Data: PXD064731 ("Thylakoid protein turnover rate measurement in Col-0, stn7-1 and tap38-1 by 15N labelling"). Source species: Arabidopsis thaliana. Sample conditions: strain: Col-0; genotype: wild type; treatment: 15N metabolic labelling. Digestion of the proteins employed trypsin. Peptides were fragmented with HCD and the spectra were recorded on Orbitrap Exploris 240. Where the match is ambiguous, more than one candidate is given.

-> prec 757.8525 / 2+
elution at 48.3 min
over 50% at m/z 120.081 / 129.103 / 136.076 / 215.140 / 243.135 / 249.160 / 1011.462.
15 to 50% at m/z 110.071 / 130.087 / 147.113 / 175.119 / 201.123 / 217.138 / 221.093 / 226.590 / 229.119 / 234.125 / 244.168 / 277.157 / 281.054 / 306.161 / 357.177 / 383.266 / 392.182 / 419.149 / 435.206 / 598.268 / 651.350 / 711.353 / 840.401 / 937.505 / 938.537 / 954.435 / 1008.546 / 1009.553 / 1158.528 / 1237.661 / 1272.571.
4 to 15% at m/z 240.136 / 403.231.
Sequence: LENFGNELYEMR
Assignment confidence: almost certain, 99%
Alternatives: nothing close
Modifications: none
Molecular formula: C66H99N17O22S
Monoisotopic mass: 1513.6871 Da
Share of listed intensity explained: 54%
Measured neutral mass: 1513.690 Da
Order not shown by the fragments: L1-E2
What each peak is:
mz,ion
175.119,y1
306.161,y2
435.206,y3
598.268,y4
711.353,y5
840.401,y6
954.435,y7
1011.462,y8
1158.528,y9
1272.571,y10
243.135,b2
357.177,b3
215.140,a2
249.160,internal-LY-CO
277.157,internal-LY
120.081,imm F
136.076,imm Y